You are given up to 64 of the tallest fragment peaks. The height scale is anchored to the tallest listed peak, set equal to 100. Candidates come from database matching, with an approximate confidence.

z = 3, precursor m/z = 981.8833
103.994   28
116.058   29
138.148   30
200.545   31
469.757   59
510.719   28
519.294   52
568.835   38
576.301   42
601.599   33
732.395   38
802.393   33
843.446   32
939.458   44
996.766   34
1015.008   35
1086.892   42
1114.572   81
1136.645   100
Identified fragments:
- y6, 576.301
- y8, 732.395
- y12, 1114.572
- b10²⁺, 469.757
- b11²⁺, 519.294
- b12, 1136.645
- b12²⁺, 568.835
Proposed peptide: RSPTTGPAVAVVPLLAGELPDVAGVSVEGGK
P(correct): 60%
Runners-up: something unlisted 40%

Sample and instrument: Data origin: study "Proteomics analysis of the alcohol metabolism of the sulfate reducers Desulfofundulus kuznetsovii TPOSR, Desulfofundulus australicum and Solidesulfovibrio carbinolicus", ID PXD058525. Conditions of this sample: material: cells; genotype: wild type; treatment: electron donor: methanol; dose: 20 mM; medium: sulfate basal medium with cobalt and vitamin B12; time: mid-exponential phase. Protein cleavage by trypsin. Fragmentation was carried out by HCD, with Orbitrap Exploris 480 as the instrument.